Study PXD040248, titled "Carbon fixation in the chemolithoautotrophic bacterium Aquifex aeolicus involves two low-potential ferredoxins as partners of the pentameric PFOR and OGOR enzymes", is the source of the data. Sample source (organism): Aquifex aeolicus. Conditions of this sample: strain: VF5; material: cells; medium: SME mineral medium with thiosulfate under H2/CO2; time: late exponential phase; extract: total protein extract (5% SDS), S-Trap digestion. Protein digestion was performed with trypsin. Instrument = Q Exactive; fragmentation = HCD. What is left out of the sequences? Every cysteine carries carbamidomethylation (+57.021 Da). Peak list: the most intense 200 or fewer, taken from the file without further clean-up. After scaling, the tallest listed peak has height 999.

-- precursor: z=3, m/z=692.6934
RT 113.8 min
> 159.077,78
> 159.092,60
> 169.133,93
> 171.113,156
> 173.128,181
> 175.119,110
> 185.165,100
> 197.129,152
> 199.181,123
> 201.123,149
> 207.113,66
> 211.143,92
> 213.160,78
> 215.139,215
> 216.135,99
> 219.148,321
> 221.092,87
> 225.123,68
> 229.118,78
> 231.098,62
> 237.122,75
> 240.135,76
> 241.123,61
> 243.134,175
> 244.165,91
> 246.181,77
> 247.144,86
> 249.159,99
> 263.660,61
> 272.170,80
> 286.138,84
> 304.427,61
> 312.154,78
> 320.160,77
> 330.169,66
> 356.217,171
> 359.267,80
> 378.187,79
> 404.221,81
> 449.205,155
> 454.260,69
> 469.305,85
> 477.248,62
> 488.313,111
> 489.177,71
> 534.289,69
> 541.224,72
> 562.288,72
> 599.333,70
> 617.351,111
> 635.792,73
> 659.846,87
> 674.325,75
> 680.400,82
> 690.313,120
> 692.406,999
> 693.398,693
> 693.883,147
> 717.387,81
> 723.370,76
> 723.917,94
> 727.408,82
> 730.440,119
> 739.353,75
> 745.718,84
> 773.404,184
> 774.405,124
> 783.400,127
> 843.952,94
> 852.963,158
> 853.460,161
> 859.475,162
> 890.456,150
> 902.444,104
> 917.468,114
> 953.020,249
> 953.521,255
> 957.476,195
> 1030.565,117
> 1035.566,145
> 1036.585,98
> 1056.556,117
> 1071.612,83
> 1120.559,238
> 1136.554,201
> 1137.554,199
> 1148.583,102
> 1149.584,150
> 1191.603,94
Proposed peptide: SKPVIMASAAGGM(ox)EIEEIVK
P(correct): 0.90
Chemical formula: C89H154N22O30S2
Calculated monoisotopic mass: 2075.0643 Da
Error: -2.8 ppm
Matched intensity: 12%
Cleavages seen: 10 of 19
Protein: Succinate--CoA ligase [ADP-forming] subunit beta (sucC, O67546)
Location: 118-137
Organism: Aquifex aeolicus
Measured neutral mass: 2075.058 Da
Order not fixed by the main ion series: S1-K2, P3-A7, S8-A9, G11-M13, V19-K20
Explained peaks:
246.181 → y2
359.267 → y3
488.313 → y4
617.351 → y5
730.440 → y6
859.475 → y7
1120.559 → y10
1191.603 → y11
216.135 → b2
727.408 → b7
599.333 → y5-H2O
1056.556 → y10-CH4SO